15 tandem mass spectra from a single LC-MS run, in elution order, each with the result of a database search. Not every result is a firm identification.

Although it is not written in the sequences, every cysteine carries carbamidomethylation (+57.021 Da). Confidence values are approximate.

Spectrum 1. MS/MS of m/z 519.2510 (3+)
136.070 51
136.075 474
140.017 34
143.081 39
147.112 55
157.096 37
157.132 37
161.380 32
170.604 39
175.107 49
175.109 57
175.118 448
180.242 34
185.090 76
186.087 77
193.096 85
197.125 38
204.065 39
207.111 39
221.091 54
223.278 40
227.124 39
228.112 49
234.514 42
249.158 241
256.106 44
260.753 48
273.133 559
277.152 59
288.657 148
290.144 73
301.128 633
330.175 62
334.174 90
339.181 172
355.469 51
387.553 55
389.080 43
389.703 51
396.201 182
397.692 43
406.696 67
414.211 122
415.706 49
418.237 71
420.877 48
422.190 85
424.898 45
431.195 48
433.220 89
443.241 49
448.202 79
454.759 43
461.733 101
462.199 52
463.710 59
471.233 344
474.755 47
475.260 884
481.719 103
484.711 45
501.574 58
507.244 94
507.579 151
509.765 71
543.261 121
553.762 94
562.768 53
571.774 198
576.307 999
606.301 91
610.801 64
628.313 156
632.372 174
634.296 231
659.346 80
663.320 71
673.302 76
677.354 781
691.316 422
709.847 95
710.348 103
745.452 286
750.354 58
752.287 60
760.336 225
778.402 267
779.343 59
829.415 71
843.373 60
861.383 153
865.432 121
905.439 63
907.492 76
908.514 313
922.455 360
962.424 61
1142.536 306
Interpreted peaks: 576.307 y5, 475.260 y4, 677.354 y6, 301.128 b2, 273.133 a2, 136.075 imm(Y), 175.118 y1, 691.316 b6, 922.455 y9, 471.233 b4, 1142.536 y11, 778.402 y7, 249.158 YI-CO internal, 634.296 b5, 760.336 b7-H2O, 571.774 y11(2+), 396.201 b3-H2O, 339.181 y6(2+), 628.313 y12(2+), 861.383 b8-H2O, 288.657 y5(2+), 414.211 b3, 865.432 y8, 543.261 y10(2+), 710.348 y13(2+) iso1, 481.719 b9-H2O(2+), 461.733 y9(2+), 709.847 y13(2+), 606.301 a5, 334.174 YIG internal, 433.220 y8(2+), 193.096 GY-CO internal, 659.346 y6-H2O, 673.302 b6-H2O, 290.144 y2, 663.320 a6, 418.237 y3, 330.175 y6-H2O(2+), 962.424 b9-H2O, 277.152 YI internal, 221.091 GY internal, 562.768 y11-H2O(2+), 389.703 y7(2+), 443.241 a4, 431.195 b8-H2O(2+)
Assignment: HYIGYGSTTTGKDR (0.99)
Residues whose order the peaks leave open: none

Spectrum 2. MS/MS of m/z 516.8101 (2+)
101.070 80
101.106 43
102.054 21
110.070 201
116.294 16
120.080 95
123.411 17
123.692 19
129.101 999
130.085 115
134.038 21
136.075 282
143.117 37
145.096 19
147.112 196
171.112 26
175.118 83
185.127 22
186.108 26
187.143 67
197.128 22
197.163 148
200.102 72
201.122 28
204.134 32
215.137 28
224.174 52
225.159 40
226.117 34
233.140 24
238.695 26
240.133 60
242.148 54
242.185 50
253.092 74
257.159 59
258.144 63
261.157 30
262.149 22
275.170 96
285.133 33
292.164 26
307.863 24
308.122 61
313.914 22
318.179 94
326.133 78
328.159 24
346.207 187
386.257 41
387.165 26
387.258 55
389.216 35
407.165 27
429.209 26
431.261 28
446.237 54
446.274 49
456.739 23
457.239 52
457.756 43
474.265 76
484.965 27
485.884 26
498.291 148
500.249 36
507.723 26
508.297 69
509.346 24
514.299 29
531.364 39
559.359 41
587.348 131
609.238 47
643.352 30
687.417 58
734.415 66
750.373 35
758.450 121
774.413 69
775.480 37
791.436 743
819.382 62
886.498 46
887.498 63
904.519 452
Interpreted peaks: 129.101 y1-H2O, 791.436 y7, 904.519 y8, 147.112 y1, 346.207 y3, 587.348 y5, 758.450 b7, 130.085 y1-NH3, 275.170 y2, 120.080 imm(F), 318.179 LGF internal, 101.070 imm(Q), 474.265 y4, 200.102 QA internal, 508.297 parent-NH3(2+), 774.413 y7-NH3, 734.415 y6, 887.498 y8-NH3, 258.144 y2-NH3, 257.159 y2-H2O, 687.417 b6, 242.148 LQ internal, 446.237 GFLQ internal, 224.174 b2-H2O, 457.239 y4-NH3, 242.185 b2, 446.274 b4, 101.106 a1, 559.359 b5, 225.159 b2-NH3, 531.364 a5, 143.117 LG-CO internal, 389.216 FLQ internal, 261.157 FL internal, 431.261 LGFL internal, 171.112 LG internal, 328.159 QAQ internal
Assignment: KLGFLQAQK (0.99)
Residues whose order the peaks leave open: none

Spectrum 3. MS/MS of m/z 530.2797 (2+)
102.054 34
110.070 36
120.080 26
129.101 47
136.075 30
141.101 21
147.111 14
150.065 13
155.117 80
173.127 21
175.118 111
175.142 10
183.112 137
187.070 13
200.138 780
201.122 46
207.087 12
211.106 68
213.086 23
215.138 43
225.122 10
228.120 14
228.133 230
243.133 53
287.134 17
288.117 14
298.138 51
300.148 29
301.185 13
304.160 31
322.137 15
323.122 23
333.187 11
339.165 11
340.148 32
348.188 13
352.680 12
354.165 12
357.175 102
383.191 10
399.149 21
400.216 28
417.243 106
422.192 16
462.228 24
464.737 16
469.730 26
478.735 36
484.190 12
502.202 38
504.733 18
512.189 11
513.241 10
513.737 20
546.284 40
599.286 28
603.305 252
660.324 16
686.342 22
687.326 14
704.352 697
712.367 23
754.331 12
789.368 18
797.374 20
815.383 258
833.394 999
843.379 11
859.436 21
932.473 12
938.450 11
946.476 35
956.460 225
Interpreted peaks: 183.112 b2-H2O, 175.118 y1, 201.122 b2, 110.070 imm(H), 102.054 imm(E), 300.148 y5(2+), 599.286 y5, 120.080 imm(F), 462.228 y4, 712.367 y6, 173.127 a2, 859.436 y7, 348.188 b3, 333.187 y3
Assignment: SLFLHETGR (0.90)
Residues whose order the peaks leave open: S1-L2, T7-G8

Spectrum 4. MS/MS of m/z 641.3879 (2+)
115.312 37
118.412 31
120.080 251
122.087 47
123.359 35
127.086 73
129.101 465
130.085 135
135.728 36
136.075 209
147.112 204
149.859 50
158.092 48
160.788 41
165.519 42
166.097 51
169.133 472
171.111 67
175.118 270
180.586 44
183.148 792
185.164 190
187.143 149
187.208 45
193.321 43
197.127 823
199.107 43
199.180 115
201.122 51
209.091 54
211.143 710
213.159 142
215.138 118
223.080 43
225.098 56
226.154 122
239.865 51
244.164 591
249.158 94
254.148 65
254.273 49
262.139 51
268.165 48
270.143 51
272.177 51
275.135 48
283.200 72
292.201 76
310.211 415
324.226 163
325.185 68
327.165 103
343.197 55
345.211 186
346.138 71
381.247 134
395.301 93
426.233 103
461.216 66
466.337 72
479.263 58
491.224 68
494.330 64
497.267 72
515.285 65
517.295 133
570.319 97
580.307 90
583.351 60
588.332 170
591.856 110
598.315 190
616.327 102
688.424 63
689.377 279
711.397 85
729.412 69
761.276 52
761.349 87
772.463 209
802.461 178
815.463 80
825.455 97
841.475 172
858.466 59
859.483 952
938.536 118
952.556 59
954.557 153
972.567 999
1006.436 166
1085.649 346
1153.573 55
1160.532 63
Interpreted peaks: 972.567 y10, 859.483 y9, 197.127 b2, 183.148 PI-CO internal, 211.143 PI internal, 244.164 y2, 169.133 a2, 129.101 y1-H2O, 310.211 b3, 1085.649 y11, 689.377 y7, 147.112 y1, 345.211 y3, 802.461 y8, 841.475 y9-H2O, 588.332 y6, 324.226 PII internal, 954.557 y10-H2O, 187.143 LT-CO internal, 130.085 y1-NH3, 381.247 PIIG internal, 517.295 y5, 226.154 y2-H2O, 215.138 LT internal, 591.856 y12(2+), 570.319 y6-H2O, 292.201 b3-H2O, 171.111 IG internal, 494.330 PIIGL internal, 343.197 GLTA internal, 270.143 ATP internal, 199.107 TP internal
Assignment: VPIIGLTATATPK (0.99)
Residues whose order the peaks leave open: T9-A10

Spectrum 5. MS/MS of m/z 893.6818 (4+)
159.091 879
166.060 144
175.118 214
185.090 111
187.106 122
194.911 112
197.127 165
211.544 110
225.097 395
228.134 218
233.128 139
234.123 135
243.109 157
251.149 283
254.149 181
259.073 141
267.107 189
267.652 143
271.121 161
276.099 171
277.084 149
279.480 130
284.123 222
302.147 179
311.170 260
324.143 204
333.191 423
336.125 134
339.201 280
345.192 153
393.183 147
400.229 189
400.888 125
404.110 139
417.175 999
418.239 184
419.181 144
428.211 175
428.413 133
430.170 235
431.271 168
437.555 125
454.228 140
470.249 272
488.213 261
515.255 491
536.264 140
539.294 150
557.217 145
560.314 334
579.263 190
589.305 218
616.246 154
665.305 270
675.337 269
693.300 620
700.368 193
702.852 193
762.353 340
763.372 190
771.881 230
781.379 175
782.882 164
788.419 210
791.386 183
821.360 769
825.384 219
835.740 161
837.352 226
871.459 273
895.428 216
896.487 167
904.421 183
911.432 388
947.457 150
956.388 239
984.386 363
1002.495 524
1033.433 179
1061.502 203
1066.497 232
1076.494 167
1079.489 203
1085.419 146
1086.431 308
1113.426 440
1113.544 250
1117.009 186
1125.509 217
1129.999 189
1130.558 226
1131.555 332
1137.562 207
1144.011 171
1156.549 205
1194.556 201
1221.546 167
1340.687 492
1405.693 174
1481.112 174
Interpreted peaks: 159.091 imm(W), 1002.495 y9-CH4SO, 1340.687 y12-CH4SO, 560.314 y5, 871.459 y8-CH4SO, 675.337 y6, 1066.497 y9, 1130.558 y10-CH4SO, 825.384 y14-NH3(2+), 175.118 y1, 788.419 y7, 1137.562 b10, 1194.556 y10, 702.852 y12(2+), 791.386 b15(2+), 428.211 b4-H2O, 431.271 y4
Assignment: STKEPASHWITGTQGVAPGFDPLQMM[Oxidation]IDEAGKR (0.55); alternatively STKEPASHWITGTQGVAPGFDPLQM[Oxidation]MIDEAGKR (0.35)

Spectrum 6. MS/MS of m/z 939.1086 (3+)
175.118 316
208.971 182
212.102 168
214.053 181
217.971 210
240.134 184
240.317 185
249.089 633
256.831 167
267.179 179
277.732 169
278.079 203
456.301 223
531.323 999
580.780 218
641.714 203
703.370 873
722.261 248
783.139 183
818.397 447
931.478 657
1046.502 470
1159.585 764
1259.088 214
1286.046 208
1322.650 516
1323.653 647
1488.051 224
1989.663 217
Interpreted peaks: 531.323 y5, 703.370 y7, 1159.585 y11, 931.478 y9, 1323.653 y12 iso1, 249.089 b2, 1322.650 y12, 1046.502 y10, 818.397 y8, 175.118 y1
Assignment: TM[Oxidation]VGNFKYGAGDVHYLDLDGDGVISR (0.90)
Residues whose order the peaks leave open: T1-M2, V3-H14, G20-D21, G22-S25

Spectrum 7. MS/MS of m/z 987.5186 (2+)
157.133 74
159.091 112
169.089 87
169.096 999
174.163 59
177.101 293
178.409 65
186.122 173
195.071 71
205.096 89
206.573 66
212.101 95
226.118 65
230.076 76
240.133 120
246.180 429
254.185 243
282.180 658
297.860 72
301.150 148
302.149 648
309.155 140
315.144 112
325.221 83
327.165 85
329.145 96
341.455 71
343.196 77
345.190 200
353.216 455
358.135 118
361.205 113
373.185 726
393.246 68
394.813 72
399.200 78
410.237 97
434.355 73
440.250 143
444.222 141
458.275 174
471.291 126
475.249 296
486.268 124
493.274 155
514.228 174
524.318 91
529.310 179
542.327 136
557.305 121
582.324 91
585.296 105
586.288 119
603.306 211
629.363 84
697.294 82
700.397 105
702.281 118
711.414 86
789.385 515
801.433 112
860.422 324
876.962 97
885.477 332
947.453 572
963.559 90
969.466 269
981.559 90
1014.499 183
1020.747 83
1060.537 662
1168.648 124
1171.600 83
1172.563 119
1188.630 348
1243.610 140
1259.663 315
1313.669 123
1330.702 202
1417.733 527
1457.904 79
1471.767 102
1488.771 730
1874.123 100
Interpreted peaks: 169.096 PA internal, 1488.771 y14, 373.185 b4, 1060.537 y9, 282.180 PAI internal, 302.149 b3, 947.453 y8, 1417.733 y13, 789.385 y6, 353.216 PAIA internal, 246.180 y2, 1188.630 y10, 885.477 y17(2+), 860.422 y7, 1259.663 y11, 475.249 y4, 177.101 a2, 603.306 y5, 1330.702 y12, 345.190 a4, 529.310 a6, 458.275 a5, 301.150 ASAA internal, 440.250 PAIAS internal, 486.268 b5, 1313.669 y12-NH3, 557.305 b6, 358.135 QND internal, 361.205 y3, 315.144 WQ internal, 801.433 y15(2+), 159.091 imm(W), 585.296 y5-H2O, 876.962 y17-NH3(2+), 329.145 NDV internal, 205.096 b2, 1171.600 y10-NH3, 343.196 y3-H2O, 230.076 ND internal
Assignment: GFPAIASAAKLSAWQNDVK (0.99)
Residues whose order the peaks leave open: G1-F2, V18-K19

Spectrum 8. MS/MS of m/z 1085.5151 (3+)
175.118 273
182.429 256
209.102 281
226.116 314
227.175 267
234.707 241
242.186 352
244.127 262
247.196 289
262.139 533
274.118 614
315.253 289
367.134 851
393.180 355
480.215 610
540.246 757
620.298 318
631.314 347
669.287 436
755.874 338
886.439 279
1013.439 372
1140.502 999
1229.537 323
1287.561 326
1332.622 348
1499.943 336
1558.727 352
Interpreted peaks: 1140.502 y9, 540.246 y4, 262.139 y2, 669.287 y5, 393.180 y3, 1558.727 y13, 242.186 b2, 244.127 y2-H2O
Assignment: LKDDVLANSSEHLHHAFSLPTCLEFMDK (0.90)
Residues whose order the peaks leave open: L1-K2, D3-H15, A16-L19, P20-L23, D27-K28

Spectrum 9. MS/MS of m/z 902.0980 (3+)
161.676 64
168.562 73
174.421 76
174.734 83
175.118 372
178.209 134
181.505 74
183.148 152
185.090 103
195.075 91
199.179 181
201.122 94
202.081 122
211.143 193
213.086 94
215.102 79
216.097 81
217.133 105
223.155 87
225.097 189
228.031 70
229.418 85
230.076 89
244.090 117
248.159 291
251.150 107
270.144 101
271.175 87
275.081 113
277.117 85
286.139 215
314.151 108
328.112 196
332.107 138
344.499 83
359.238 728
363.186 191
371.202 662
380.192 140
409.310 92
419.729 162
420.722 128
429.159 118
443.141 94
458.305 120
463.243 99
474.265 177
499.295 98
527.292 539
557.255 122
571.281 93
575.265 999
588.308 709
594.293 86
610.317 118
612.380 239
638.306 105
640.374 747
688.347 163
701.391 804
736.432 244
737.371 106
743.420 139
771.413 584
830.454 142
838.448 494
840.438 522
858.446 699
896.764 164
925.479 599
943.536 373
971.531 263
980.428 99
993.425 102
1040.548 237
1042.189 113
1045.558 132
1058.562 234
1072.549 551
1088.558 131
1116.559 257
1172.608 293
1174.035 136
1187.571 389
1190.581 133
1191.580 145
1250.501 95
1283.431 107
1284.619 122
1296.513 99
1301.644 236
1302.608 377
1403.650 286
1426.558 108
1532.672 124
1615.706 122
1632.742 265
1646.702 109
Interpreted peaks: 701.391 y6, 640.374 b6, 359.238 y3, 588.308 y5, 858.446 b8, 371.202 b3, 925.479 y8, 771.413 b7, 1072.549 y9, 527.292 b5, 840.438 b8-H2O, 838.448 y7, 1187.571 y10, 1302.608 y11, 943.536 a9, 175.118 y1, 1172.608 b11, 1403.650 y12, 1632.742 b15, 971.531 b9, 612.380 a6, 1040.548 b10-H2O, 1301.644 b12, 1058.562 b10, 225.097 SH internal, 474.265 y4, 419.729 y7(2+), 830.454 a8, 743.420 a7, 332.107 TDD internal, 420.722 b8-H2O(2+), 202.081 SN internal, 1615.706 b15-NH3, 1284.619 b12-NH3, 244.090 NE internal, 251.150 HI internal, 463.243 y8(2+), 499.295 a5, 201.122 SL internal, 571.281 y5-NH3, 230.076 ND internal, 223.155 HI-CO internal, 271.175 y2-NH3, 594.293 y10(2+), 216.097 NE-CO internal, 215.102 VD internal
Assignment: RVDGVLMSLSNETDDFSHINDAIR (0.99)
Residues whose order the peaks leave open: R1-D3, G4-V5, A22-I23

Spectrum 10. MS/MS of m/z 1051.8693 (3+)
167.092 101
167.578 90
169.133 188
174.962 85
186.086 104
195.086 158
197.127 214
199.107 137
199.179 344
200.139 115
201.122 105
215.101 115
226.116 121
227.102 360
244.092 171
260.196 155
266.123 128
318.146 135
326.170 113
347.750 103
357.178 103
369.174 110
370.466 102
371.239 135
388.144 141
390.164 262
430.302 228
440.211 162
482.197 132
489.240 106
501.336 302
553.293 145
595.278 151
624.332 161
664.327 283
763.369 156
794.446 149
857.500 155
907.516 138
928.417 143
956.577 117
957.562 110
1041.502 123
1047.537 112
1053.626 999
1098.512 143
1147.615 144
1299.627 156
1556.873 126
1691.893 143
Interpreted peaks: 1053.626 y10, 501.336 y5, 390.164 PEY internal, 430.302 y4, 440.211 PVEN internal, 624.332 PVENIA internal, 195.086 b2, 763.369 b8-H2O, 260.196 y2, 857.500 y8, 595.278 b6, 553.293 PVENI internal, 928.417 b9, 1098.512 b11, 388.144 SGQD internal, 318.146 M[Oxidation]LG internal, 482.197 b5, 266.123 b3, 1041.502 b10, 956.577 y9, 326.170 PVE internal, 357.178 ENI internal, 167.092 a2
Assignment: GHATDLSVM[Oxidation]LGLSGQDPEYIPVENIAGIIK (0.90)
Residues whose order the peaks leave open: G1-H2, T4-D5, S7-M9, L12-I20, E23-I25, G27-I28, I29-K30

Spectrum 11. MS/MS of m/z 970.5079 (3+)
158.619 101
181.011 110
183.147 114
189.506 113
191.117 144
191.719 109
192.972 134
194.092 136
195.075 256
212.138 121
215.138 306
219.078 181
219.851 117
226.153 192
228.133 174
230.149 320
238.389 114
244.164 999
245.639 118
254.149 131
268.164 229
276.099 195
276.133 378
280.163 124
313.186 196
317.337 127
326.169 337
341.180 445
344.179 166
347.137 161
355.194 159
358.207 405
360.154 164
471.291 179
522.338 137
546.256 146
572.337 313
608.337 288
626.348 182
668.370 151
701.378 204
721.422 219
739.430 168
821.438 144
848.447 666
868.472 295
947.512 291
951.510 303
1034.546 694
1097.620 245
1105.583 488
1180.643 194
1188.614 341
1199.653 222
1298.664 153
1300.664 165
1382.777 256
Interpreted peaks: 244.164 y2, 1034.546 y9, 848.447 y7, 1105.583 y10, 341.180 y3-NH3, 358.207 y3, 276.133 FQ internal, 1188.614 y11-CH4SO, 326.169 TLE-H2O internal, 230.149 b2, 572.337 y5, 215.138 TL internal, 947.512 y8, 1382.777 b14, 1097.620 b11, 268.164 PLG internal, 701.378 y6, 276.099 QM[Oxidation] internal, 1180.643 b12-H2O, 226.153 y2-H2O, 219.078 M[Oxidation]A internal, 471.291 y4, 228.133 LN internal, 344.179 TLE internal, 347.137 QM[Oxidation]A internal, 355.194 PLGS internal, 212.138 b2-H2O
Assignment: TKPLGSLGTLETLAFQM[Oxidation]ASVFETLNPK (0.90)
Residues whose order the peaks leave open: T1-K2, P3-E11, T12-A14, F15-M17, P26-K27

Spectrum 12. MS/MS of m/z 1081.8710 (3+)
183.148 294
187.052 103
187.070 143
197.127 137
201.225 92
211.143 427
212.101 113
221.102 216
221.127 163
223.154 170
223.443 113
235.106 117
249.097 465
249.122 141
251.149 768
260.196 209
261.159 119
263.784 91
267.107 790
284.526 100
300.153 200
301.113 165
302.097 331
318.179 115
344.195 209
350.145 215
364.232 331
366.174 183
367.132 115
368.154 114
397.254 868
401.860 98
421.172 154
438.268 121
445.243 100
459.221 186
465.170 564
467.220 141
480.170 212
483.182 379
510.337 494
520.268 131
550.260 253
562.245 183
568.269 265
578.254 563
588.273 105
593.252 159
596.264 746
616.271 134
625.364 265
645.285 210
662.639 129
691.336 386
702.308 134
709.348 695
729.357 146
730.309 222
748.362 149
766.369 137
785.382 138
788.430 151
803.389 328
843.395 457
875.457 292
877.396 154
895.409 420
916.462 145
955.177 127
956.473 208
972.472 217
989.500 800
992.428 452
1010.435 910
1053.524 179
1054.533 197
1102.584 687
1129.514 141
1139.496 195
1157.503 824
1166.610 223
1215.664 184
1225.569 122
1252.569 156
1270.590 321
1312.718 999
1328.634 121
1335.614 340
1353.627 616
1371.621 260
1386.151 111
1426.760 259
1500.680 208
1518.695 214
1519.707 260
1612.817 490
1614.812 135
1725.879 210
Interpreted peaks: 1312.718 y11, 1010.435 b9, 397.254 y3, 1157.503 b10, 989.500 y8, 267.107 b2, 251.149 IH internal, 596.264 b5, 709.348 b6, 1102.584 y9, 1353.627 b12-H2O, 465.170 b4-H2O, 578.254 b5-H2O, 510.337 y4, 1612.817 y14, 249.097 b2-H2O, 992.428 b9-H2O, 211.143 PL internal, 895.409 b8, 691.336 b6-H2O, 483.182 b4, 302.097 GED internal, 364.232 IHL internal, 1270.590 b11, 183.148 PL-CO internal, 875.457 y7, 625.364 y5, 568.269 a5, 1519.707 b13 iso1, 1426.760 y12, 972.472 y8-NH3, 350.145 b3-H2O, 1518.695 b13, 480.170 NSYD internal, 260.196 y2, 1500.680 b13-H2O, 300.153 IGE internal, 1139.496 b10-H2O, 1215.664 y10, 366.174 DIH internal, 223.154 IH-CO internal, 301.113 GEN internal, 221.127 TF-CO internal, 1252.569 b11-H2O, 877.396 b8-H2O, 788.430 y6, 748.362 b7-H2O, 187.070 GE internal, 1129.514 a10, 467.220 HTDI internal, 249.122 TF internal, 766.369 b7, 438.268 NPLL internal, 261.159 FL internal, 318.179 FLG internal, 368.154 b3, 212.101 NP internal
Assignment: EHTDIIGEDFLTFLGENPLLNSYDIHLK (0.99)
Residues whose order the peaks leave open: E1-H2, T12-F13, G15-E16, L27-K28

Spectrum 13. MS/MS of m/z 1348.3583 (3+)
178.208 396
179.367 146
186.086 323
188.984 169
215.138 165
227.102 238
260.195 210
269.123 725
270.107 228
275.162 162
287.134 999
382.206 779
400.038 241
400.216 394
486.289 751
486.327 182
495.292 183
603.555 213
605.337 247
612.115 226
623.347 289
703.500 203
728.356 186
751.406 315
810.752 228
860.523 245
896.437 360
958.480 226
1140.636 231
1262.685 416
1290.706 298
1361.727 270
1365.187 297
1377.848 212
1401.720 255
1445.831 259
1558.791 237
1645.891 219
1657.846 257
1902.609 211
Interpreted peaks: 287.134 b3, 382.206 b4-H2O, 486.289 y4, 269.123 b3-H2O, 400.216 b4, 186.086 b2, 751.406 y6, 623.347 y5, 1657.846 y14, 605.337 y5-H2O, 227.102 PE internal, 1558.791 b16, 1140.636 y9, 270.107 b3-NH3, 260.195 y2, 495.292 b5-H2O, 215.138 TI internal
Assignment: GQTIITTDGTTLLGADDKAGITEIVSAMEYLIQHPEIK (0.90)
Residues whose order the peaks leave open: G1-Q2, I5-D16, D17-I24, V25-E29, Y30-I32, P35-E36, I37-K38

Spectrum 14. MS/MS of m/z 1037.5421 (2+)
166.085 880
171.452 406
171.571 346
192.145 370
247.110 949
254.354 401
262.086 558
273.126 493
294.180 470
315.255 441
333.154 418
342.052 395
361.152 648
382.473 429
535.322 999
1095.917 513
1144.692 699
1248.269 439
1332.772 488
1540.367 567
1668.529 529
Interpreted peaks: 535.322 y5, 247.110 b2, 361.152 b3, 262.086 M[Oxidation]N internal, 1332.772 y14, 294.180 y2, 333.154 a3
Assignment: VM[Oxidation]NFAYGMGAAVVIVGALFK (0.90)
Residues whose order the peaks leave open: V1-M2, F4-Y6, G7-V15, G16-L18, F19-K20

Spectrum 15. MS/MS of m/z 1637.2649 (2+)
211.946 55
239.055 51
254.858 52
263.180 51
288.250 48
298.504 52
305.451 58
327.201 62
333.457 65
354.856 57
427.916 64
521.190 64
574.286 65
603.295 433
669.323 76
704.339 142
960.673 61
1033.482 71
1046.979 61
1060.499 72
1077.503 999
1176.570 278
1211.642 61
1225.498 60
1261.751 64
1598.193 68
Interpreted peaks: 1077.503 y9, 603.295 y5, 1176.570 y10, 704.339 y6, 327.201 b3
Assignment: NLVDM[Oxidation]LDEM[Oxidation]AITGVDTYAIVPEFTPEETK (0.60)

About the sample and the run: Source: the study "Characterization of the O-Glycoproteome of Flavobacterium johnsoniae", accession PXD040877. Material from Flavobacterium johnsoniae UW101 was analysed. Recorded for this sample: strain: UW101; material: soluble fraction; extract: SDS-PAGE gel bands, trypsin digest. Proteolysis was carried out with trypsin. Measurements were performed with Orbitrap Fusion Lumos as the instrument.